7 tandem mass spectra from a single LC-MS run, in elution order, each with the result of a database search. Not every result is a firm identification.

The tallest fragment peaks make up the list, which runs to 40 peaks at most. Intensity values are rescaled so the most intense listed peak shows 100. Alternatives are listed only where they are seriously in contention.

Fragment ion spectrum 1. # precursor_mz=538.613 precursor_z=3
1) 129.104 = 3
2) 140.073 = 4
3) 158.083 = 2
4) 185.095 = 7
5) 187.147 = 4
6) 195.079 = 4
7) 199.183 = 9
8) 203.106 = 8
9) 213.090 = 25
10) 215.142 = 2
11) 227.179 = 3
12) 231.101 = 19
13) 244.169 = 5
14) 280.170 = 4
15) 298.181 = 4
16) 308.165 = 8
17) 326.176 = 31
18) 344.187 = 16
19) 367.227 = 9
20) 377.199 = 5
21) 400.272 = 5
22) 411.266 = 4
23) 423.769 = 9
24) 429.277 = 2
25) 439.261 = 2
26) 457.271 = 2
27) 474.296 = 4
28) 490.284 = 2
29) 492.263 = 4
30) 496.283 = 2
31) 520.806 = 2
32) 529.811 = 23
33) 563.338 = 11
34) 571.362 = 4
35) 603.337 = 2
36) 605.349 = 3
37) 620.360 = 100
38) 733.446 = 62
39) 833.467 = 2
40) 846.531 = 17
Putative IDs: {"VMHEVGQNM(+15.99)PVSLR via the M+1 peak": "low, 45%", "VM(+15.99)HEVGQNMPVSLR via the M+1 peak": "very low, 10%", "another sequence or form": "low, 45%"}
Fragment matches (top candidate):
m/z 457.271: y(4)-NH3
m/z 474.296: y(4)
m/z 571.362: y(5)

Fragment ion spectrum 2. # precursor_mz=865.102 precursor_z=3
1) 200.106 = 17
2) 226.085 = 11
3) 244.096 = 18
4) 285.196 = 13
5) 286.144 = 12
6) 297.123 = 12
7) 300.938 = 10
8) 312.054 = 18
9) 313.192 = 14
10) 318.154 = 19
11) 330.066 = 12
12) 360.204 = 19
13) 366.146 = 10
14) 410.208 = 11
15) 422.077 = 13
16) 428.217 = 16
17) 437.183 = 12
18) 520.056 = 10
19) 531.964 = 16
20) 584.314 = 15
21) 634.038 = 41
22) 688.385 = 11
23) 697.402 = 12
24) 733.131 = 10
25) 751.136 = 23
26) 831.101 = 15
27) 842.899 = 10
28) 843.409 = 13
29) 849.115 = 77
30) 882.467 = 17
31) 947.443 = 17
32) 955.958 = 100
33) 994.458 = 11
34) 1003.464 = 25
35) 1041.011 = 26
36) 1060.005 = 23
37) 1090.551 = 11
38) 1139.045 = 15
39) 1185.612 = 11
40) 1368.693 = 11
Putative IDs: {"AAGLDVGLPVGQM(+15.99)GNSEVGHTNIGAGR": "moderate, 80%", "AAGLDVGLP(+15.99)VGQMGNSEVGHTNIGAGR": "very low, 10%"}
From protein: 2,3-bisphosphoglycerate-independent phosphoglycerate mutase (gpmI, A0AAW9K1F3); Protein's organism: Carnobacterium maltaromaticum
Fragment matches (top candidate):
m/z 200.106: b(3)
m/z 285.196: a(4)
m/z 313.192: b(4)
m/z 360.204: y(4)
m/z 410.208: b(5)-H2O
m/z 428.217: b(5)
m/z 584.314: b(7)
m/z 688.385: y(7)
m/z 697.402: b(8)
m/z 882.467: y(9)
m/z 1368.693: y(14)

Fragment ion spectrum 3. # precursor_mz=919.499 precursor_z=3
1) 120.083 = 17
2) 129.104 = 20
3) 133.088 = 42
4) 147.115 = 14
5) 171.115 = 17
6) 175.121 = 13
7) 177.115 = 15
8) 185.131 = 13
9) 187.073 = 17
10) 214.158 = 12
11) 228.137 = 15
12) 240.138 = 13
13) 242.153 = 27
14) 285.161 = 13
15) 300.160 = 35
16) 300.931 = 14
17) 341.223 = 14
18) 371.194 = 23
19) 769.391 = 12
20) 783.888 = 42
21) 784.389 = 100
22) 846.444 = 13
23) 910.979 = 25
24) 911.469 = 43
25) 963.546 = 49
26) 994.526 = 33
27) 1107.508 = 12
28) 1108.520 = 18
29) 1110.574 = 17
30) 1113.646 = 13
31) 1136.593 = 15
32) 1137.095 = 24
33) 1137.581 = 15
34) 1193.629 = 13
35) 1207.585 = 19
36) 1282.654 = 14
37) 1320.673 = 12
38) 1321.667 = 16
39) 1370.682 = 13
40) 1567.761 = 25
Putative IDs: {"GELALNVQQNHSIQLM(+15.99)PAIQYLMK via the M+1 peak": "moderate, 65%", "GELALN(+0.98)VQQNHSIQLM(+15.99)PAIQYLMK": "very low, 10%", "GELALNVQQN(+0.98)HSIQLM(+15.99)PAIQYLMK": "very low, 10%", "another sequence or form": "very low, 15%"}
Fragment matches (top candidate):
m/z 129.104: y(1)-H2O
m/z 147.115: y(1)
m/z 187.073: b(2)
m/z 300.160: b(3)
m/z 371.194: b(4)
m/z 963.546: y(8)
m/z 1110.574: y(9)
m/z 1136.593: y(19) 2+
m/z 1137.095: y(19) 2+ isotope

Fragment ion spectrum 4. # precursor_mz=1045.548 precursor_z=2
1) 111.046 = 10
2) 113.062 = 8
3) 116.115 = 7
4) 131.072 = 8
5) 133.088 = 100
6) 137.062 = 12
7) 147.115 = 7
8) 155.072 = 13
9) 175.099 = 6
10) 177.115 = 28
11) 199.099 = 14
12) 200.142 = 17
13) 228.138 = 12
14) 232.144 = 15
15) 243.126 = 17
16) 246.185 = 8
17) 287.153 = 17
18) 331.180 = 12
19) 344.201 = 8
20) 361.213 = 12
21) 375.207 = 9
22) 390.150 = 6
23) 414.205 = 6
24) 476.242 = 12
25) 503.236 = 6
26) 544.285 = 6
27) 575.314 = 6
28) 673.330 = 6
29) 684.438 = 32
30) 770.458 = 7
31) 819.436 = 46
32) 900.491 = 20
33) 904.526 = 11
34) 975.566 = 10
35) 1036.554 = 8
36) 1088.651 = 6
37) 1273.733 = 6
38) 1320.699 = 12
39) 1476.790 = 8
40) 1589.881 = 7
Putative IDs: {"(+57.02)-GLADSMANGQLAGYPLIDVK": "moderate, 70%", "another sequence or form": "very low, 30%"}
Fragment matches:
m/z 147.115: y(1)
m/z 200.142: a(2)
m/z 228.138: b(2)
m/z 246.185: y(2)
m/z 361.213: y(3)
m/z 414.205: b(4)
m/z 684.438: y(6)
m/z 904.526: y(8)
m/z 975.566: y(9)
m/z 1088.651: y(10)
m/z 1273.733: y(12)

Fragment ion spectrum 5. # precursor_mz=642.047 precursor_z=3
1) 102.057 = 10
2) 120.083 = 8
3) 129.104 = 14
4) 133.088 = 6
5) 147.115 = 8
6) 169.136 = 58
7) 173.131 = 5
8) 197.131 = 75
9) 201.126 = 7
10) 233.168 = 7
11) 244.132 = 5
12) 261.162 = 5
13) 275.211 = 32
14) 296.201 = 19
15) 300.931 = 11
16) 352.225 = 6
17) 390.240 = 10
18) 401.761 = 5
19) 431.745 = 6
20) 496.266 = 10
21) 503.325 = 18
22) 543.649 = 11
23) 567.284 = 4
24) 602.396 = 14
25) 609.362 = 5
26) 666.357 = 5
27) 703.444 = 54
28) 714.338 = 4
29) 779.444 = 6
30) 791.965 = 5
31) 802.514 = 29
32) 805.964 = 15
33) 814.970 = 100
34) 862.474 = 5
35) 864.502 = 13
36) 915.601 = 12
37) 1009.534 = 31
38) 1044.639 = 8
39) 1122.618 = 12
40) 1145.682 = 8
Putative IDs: {"VPVPTGS(+27.99)LTELVTVLDKK": "low, 60%", "VPVPT(+27.99)GSLTELVTVLDKK": "very low, 25%", "another sequence or form": "very low, 15%"}
Fragment matches (top candidate):
m/z 102.057: immonium E
m/z 129.104: y(1)-H2O
m/z 147.115: y(1)
m/z 169.136: a(2)
m/z 173.131: int. VT-CO
m/z 197.131: b(2)
m/z 201.126: int. VT
m/z 244.132: int. DK
m/z 275.211: y(2)
m/z 296.201: b(3)
m/z 352.225: y(6) 2+
m/z 390.240: y(3)
m/z 401.761: y(7) 2+
m/z 503.325: y(4)
m/z 543.649: y(15) 3+
m/z 567.284: int. PVPTGS(+27.99)
m/z 602.396: y(5)
m/z 666.357: b(7)
m/z 703.444: y(6)
m/z 779.444: b(8)
m/z 802.514: y(7)
m/z 805.964: y(15)-H2O 2+
m/z 814.970: y(15) 2+
m/z 862.474: b(9)-H2O
m/z 864.502: y(16) 2+
m/z 915.601: y(8)
m/z 1009.534: b(10)
m/z 1044.639: y(9)
m/z 1122.618: b(11)

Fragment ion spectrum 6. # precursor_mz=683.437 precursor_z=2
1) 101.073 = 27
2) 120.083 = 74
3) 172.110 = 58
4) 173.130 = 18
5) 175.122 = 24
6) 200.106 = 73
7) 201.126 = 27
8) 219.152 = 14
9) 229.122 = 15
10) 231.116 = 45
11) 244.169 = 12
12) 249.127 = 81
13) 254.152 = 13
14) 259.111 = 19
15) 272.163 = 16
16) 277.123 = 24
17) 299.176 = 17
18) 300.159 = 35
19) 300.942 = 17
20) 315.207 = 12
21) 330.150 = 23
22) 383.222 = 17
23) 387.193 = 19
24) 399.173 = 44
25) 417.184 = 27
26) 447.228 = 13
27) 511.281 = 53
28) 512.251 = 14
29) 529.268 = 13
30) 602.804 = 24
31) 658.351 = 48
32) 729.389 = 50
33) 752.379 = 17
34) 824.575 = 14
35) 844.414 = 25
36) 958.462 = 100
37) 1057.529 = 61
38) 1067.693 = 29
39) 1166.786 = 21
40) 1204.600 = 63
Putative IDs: {"GAAVGSVVALLLAPK": "moderate, 75%", "another sequence or form": "very low, 25%"}
Fragment matches:
m/z 101.073: a(2)
m/z 172.110: a(3)
m/z 200.106: b(3)
m/z 244.169: y(2)
m/z 299.176: b(4)
m/z 315.207: y(3)
m/z 824.575: y(8)
m/z 1067.693: y(11)

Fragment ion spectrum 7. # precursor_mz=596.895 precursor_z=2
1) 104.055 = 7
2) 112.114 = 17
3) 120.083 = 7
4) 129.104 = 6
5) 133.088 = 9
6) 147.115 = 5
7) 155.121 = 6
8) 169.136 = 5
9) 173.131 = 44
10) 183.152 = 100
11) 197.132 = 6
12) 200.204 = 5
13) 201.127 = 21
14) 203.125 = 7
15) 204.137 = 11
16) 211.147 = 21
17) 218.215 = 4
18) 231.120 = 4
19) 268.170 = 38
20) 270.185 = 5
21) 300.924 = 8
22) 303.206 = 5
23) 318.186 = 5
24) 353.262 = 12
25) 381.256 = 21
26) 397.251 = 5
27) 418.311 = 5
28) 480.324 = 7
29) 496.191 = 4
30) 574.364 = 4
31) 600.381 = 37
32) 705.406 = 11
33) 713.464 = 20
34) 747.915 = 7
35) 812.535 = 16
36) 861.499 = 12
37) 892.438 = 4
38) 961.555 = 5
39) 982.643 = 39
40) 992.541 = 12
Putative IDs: {"(+26.02)-AIGLVLPSLVGK": "moderate, 80%", "another sequence or form": "very low, 20%"}
Fragment matches:
m/z 129.104: y(1)-H2O
m/z 147.115: y(1)
m/z 173.131: int. SL-CO
m/z 183.152: a(2)
m/z 201.127: int. SL
m/z 204.137: y(2)
m/z 211.147: b(2)
m/z 268.170: b(3)
m/z 270.185: int. GLV
m/z 303.206: y(3)
m/z 353.262: a(4)
m/z 381.256: b(4)
m/z 397.251: int. VLPS
m/z 480.324: b(5)
m/z 600.381: y(6)
m/z 713.464: y(7)
m/z 812.535: y(8)
m/z 982.643: y(10)

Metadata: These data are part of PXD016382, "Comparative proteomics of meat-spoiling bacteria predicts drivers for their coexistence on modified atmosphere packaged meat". The sample: material: bacterial cells; medium: meat simulation medium; time: exponential growth phase. Digestion enzyme: trypsin. Instrument: Q Exactive HF-X; fragmentation: HCD.